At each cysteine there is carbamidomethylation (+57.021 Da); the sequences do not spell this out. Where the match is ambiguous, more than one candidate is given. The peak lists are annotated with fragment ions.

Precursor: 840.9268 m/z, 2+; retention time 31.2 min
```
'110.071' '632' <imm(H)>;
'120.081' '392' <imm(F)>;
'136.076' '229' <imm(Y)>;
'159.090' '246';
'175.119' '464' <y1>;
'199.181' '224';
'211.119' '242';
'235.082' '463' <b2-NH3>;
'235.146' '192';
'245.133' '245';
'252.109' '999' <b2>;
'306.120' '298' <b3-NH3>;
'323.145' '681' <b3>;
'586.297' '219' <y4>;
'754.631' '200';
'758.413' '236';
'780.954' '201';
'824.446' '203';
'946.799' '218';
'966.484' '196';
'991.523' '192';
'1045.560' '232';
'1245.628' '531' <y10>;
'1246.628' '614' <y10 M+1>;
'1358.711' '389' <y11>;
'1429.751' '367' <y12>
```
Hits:
* NHAIGLNFIDTYFR: good, 90%
Modified residues: none | Chemical formula: C78H113N21O21 | Calculated mass: 1679.8420 Da | Mass error: -1.7 ppm | Explained intensity: 69% | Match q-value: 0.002 | Neutral mass: 1679.839 Da

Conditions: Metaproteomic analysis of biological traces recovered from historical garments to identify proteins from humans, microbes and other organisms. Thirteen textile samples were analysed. Conditions of this sample: material: biological traces on historical clothing; extract: SDS-PAGE single band, trypsin digest. Enzymatic digestion was performed using trypsin. Data acquired on Orbitrap Astral.